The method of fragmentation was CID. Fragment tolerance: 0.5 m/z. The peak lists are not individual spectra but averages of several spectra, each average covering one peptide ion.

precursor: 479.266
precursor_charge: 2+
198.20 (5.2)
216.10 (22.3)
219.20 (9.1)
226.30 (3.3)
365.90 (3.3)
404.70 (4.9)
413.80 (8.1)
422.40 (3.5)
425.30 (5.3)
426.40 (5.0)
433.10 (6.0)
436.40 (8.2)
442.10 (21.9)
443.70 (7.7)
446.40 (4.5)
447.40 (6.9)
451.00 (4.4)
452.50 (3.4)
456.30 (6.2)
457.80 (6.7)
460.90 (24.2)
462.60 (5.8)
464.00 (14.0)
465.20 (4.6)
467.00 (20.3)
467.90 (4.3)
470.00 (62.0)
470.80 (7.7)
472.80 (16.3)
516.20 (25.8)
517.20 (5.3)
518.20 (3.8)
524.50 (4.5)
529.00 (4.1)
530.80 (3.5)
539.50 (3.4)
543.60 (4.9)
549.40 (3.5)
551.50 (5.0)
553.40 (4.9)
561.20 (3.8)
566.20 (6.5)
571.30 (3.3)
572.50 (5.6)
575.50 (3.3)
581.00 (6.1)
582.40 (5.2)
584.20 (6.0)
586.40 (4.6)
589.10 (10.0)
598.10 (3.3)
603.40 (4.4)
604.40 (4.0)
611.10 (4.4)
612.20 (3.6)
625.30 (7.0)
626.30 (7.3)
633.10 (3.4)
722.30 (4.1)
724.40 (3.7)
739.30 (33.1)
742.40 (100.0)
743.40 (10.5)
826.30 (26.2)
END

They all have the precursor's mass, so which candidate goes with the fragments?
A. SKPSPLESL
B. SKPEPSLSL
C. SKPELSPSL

Choice B (SKPEPSLSL). The matched b and y ions number 7 for A, 10 for B and 8 for C.

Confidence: high, 98%
Matched peaks:
b2-H2O	198.20
b2	216.10
y2	219.20
b8²⁺	413.80
b4	442.10
precursor-H2O²⁺	470.00
y5	516.20
y5 M+1	517.20
b6	626.30
b7-NH3	722.30
y7-H2O	724.40
b7	739.30
y7	742.40
y7 M+1	743.40
b8	826.30